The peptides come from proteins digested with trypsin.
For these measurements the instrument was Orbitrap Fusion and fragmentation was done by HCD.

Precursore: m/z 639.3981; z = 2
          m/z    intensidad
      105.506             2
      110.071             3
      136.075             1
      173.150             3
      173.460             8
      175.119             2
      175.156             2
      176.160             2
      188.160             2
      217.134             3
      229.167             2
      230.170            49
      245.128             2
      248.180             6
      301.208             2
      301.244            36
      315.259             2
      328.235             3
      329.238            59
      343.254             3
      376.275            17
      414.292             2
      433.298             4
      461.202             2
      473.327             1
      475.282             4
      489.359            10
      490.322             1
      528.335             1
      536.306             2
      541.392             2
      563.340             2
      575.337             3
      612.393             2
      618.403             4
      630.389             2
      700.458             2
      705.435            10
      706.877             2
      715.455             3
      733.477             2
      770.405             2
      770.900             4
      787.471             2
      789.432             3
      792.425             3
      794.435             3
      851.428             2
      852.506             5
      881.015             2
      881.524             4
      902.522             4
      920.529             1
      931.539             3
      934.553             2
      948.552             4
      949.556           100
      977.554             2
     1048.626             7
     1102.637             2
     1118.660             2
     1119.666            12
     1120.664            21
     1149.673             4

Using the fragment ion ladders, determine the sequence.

At charge 2+, a precursor m/z of 639.3981 gives a neutral mass of 1276.782 Da.

The y series goes from the C-terminus, and its starting value is water plus a proton (19.018):
y1 376.275: +357.257 = K(+229.16)
y2 489.359: +113.084 = L/I
y3 618.403: +129.044 = E
y4 705.435: +87.032 = S
y5 852.506: +147.071 = F
y6 949.556: +97.050 = P
From the final y ion to the whole peptide (MH+): 328.23 = V with the terminal +229.16

b-ion series, N-terminus onward, starting at 1.007 (a proton):
b1 329.238: +328.231 = V with the terminal +229.16
b 789.432: +460.194 = a gap, not read here
b 902.522: +113.090 = L/I
The whole peptide (MH+ - H2O) lies 357.26 above the last b ion, matching K(+229.16)

Match = [TMT6plex]-VPFSELK[TMT6plex], mass (calc.) = 1276.780 Da. The masses do not tell L from I, so that choice is not read from the ladders.

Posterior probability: 99%
Peak identities:
949.556,y6
329.238,b1
230.170,cleaved tag
301.244,a1
376.275,y1
705.435,y4
489.359,y2
852.506,y5
475.282,y6 2+
618.403,y3
902.522,b6
217.134,int PF-CO
789.432,b5
931.539,y6-H2O
461.202,int PFSE
245.128,int PF
630.389,p-H2O 2+